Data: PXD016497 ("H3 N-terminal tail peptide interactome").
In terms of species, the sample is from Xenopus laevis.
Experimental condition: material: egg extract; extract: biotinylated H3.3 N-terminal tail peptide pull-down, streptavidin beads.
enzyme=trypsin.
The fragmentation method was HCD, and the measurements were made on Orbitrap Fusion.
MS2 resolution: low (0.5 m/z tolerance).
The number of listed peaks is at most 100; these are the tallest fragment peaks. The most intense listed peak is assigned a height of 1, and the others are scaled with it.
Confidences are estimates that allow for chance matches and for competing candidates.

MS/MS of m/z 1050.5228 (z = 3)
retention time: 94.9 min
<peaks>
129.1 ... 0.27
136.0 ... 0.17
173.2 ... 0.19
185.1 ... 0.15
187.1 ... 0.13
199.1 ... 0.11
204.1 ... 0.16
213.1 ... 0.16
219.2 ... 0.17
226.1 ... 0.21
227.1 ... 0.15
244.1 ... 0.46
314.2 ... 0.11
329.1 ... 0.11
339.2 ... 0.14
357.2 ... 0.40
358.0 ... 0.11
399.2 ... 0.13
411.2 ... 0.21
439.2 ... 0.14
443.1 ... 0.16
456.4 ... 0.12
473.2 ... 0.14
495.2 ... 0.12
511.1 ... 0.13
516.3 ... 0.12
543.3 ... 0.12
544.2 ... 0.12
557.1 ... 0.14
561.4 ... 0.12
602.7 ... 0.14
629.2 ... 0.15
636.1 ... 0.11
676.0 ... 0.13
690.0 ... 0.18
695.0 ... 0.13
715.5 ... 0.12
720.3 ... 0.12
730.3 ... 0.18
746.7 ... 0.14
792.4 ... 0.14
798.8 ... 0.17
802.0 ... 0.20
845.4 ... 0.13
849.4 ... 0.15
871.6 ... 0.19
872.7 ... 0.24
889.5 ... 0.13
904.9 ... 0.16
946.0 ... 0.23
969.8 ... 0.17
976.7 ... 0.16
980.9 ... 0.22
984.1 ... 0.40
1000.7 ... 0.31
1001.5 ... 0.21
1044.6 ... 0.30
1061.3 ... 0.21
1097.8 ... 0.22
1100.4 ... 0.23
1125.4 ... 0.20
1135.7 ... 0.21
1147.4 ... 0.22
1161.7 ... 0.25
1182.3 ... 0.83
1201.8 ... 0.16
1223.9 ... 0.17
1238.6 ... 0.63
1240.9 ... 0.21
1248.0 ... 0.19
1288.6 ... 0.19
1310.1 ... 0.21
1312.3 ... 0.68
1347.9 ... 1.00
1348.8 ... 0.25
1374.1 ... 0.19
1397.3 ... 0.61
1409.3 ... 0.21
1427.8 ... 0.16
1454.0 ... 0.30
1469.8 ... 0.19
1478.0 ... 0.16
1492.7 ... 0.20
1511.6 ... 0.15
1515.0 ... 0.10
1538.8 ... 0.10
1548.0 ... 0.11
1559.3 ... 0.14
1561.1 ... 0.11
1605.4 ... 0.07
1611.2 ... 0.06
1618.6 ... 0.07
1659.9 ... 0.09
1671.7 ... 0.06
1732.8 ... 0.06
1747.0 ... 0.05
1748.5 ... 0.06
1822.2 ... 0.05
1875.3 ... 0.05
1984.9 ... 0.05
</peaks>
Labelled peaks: {"1347.9": "y24++", "1182.3": "y21++", "1312.3": "y23++", "1238.6": "y22++", "1397.3": "y25++", "244.1": "b2+", "357.2": "b3+", "1454.0": "y26++", "1044.6": "p-H2O+++", "129.1": "y1-H2O+", "946.0": "y17++", "226.1": "b2-H2O+", "969.8": "y26+++", "204.1": "y2+", "1511.6": "y27++", "339.2": "b3-H2O+", "439.2": "b4-NH3+", "187.1": "y2-NH3+", "456.4": "b4+", "329.1": "a3+", "358.0": "b3+ iso1", "1659.9": "b15+"}
Ranking:
- QDLVAFIDELDSLEAKEREEESQSLAGK: fairly confident
Molecular formula: C134H217N35O52
Mass error: +1.7 ppm
Explained intensity: 37%
Protein match: DNA topoisomerase 2 (top2a.L, Q6INT0)
Residues: 1159-1186
Measured neutral mass: 3148.547 Da